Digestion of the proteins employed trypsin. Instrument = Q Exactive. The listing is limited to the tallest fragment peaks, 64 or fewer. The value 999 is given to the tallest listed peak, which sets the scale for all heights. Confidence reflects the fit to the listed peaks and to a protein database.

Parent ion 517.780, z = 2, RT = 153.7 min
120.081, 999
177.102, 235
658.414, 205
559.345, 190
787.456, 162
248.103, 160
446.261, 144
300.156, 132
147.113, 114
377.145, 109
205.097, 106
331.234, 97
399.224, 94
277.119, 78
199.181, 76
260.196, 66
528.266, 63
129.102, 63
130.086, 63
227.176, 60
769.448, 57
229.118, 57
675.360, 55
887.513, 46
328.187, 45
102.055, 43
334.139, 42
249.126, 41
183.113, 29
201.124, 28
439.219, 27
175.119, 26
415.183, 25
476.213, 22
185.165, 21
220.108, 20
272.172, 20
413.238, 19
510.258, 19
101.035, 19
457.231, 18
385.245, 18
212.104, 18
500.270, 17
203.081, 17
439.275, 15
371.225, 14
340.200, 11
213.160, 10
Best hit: (+43.01)-GFEVIDAIK
Est. probability: 80%
What each peak is: 147.113 (y1), 260.196 (y2), 331.234 (y3), 446.261 (y4), 559.345 (y5), 658.414 (y6), 787.456 (y7), 101.035 (b1), 248.103 (b2), 377.145 (b3), 476.213 (b4), 129.102 (y1-H2O), 130.086 (y1-NH3), 769.448 (y7-H2O), 220.108 (a2), 185.165 (internal VI-CO), 201.124 (internal EV-CO), 213.160 (internal VI), 229.118 (internal EV), 249.126 (internal FE-CO), 277.119 (internal FE), 300.156 (internal IDA), 328.187 (internal VID), 399.224 (internal VIDA), 413.238 (internal IDAI), 457.231 (internal EVID), 102.055 (E immonium), 120.081 (F immonium)